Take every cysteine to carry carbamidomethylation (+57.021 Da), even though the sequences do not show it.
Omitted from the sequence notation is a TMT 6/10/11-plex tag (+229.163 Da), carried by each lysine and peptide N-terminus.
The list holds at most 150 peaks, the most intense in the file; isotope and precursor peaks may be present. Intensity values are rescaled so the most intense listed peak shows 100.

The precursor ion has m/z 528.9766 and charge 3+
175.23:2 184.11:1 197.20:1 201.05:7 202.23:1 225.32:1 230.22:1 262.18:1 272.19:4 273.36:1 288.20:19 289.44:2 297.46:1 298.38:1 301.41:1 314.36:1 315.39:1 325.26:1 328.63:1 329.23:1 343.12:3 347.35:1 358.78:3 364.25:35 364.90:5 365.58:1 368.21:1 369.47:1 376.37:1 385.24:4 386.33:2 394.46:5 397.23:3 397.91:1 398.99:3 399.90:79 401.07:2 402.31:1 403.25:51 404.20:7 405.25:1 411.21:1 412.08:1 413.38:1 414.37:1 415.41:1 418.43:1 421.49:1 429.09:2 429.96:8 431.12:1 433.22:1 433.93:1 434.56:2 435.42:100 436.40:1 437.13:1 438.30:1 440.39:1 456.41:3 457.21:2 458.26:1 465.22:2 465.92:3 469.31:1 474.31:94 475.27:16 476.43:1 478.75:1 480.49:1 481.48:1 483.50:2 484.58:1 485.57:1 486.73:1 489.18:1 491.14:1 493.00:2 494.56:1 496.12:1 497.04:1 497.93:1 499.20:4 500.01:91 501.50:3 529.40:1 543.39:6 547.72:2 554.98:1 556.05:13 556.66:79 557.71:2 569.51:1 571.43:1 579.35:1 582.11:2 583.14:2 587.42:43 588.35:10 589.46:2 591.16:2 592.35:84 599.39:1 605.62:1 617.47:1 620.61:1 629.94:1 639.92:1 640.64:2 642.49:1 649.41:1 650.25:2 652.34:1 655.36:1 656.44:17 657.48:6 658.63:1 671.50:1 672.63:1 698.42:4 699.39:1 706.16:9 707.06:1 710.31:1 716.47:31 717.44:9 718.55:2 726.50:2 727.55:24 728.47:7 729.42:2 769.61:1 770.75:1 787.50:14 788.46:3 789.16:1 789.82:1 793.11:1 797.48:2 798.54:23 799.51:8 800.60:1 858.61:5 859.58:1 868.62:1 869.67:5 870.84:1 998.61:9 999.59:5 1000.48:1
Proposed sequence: EALLAAAELADLR - secure, 99%
Modified residues: only the fixed ones; Molecular formula: C67[13C]4H122N17[15N]O22; Precursor error: -0.4 ppm; Explained intensity: 85%; Cleavages seen: 10 of 12; Observed mass: 1583.908 Da
Explained peaks: b7++ at 435.42, y4 at 474.31, b8++ at 500.01, b10++ at 592.35, b9++ at 556.66, b6++ at 399.90, y3 at 403.25, y5 at 587.42, b5++ at 364.25, y6 at 716.47, b5 at 727.55, b6 at 798.54, y2 at 288.20, b4 at 656.44, y4 13C at 475.27, y7 at 787.50, y5 13C at 588.35, y6 13C at 717.44, b8 at 998.61, b12++ at 706.16, b6 13C at 799.51, y8++ at 429.96, b5 13C at 728.47, y3 13C at 404.20, b3 at 543.39, b4 13C at 657.48, y7++ at 394.46, b7 at 869.67, b8 13C at 999.59, y8 at 858.61, y6-H2O at 698.42, y7 13C at 788.46, y6++ at 358.78, y1 at 175.23, y6-H2O 13C at 699.39, y8 13C at 859.58, b7 13C at 870.84

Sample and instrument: The sample was prepared from Pelagomonas calceolata. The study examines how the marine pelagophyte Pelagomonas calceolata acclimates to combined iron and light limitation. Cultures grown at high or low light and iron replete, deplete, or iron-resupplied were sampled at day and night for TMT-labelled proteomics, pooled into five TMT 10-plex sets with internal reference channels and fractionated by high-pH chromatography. The sample: strain: CCMP1756; material: cells; medium: Aquil synthetic seawater; mixed conditions: iron replete, deplete and resupply at high and low light, day and night, plus pooled reference; fraction: 10. Enzyme: trypsin. Fragmentation was carried out by CID, with LTQ Orbitrap Velos as the instrument. Fragments were measured at unit resolution, so match them within 0.5 m/z.